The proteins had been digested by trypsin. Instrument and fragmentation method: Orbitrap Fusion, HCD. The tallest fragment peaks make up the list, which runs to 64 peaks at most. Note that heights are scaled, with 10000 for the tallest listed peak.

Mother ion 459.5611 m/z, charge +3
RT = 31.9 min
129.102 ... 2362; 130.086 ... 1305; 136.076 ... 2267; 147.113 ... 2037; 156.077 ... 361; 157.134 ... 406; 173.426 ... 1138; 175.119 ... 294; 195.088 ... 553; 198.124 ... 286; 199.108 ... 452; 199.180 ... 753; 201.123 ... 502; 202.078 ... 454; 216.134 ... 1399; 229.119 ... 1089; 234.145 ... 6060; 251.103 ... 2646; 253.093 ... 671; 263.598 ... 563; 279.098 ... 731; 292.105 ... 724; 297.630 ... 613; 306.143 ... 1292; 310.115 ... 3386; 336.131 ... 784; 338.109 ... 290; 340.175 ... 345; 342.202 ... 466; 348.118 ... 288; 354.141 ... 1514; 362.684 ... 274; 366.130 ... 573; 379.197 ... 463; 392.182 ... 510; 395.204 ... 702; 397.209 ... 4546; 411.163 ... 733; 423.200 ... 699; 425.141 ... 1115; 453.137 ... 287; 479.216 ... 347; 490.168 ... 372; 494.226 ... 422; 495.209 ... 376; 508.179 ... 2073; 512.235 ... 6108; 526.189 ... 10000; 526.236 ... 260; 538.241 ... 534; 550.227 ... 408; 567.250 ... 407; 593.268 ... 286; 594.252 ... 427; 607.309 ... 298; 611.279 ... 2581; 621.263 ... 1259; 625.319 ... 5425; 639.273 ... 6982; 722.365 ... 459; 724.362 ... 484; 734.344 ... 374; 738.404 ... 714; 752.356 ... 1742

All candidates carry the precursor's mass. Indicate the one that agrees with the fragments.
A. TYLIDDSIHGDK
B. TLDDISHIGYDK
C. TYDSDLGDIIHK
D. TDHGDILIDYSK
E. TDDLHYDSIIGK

Answer: D
Totals of matched b and y ions: 1 for A, 1 for B, 1 for C, 13 for D and 1 for E.

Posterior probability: 99%
Labelled peaks:
ion	m/z
y1-H2O	129.10
y1-NH3	130.09
immonium Y	136.08
y1	147.11
internal HG	195.09
y3++	199.11
internal DI-CO	201.12
y2-H2O	216.13
internal DI	229.12
y2	234.15
internal YS	251.10
internal DH	253.09
b5++	263.60
internal DY	279.10
internal DHG	310.12
b3-H2O	336.13
internal DIL	342.20
internal DYS-H2O	348.12
b3	354.14
internal DYS	366.13
y3-H2O	379.20
internal IDY	392.18
y3	397.21
b4	411.16
internal HGDI	423.20
internal DHGD	425.14
internal IDYS	479.22
y4-H2O	494.23
y4-NH3	495.21
b5-H2O	508.18
y4	512.24
b5	526.19
y5-H2O	607.31
a6	611.28
b6-H2O	621.26
y5	625.32
b6	639.27
a7	724.36
b7-H2O	734.34
y6	738.40
b7	752.36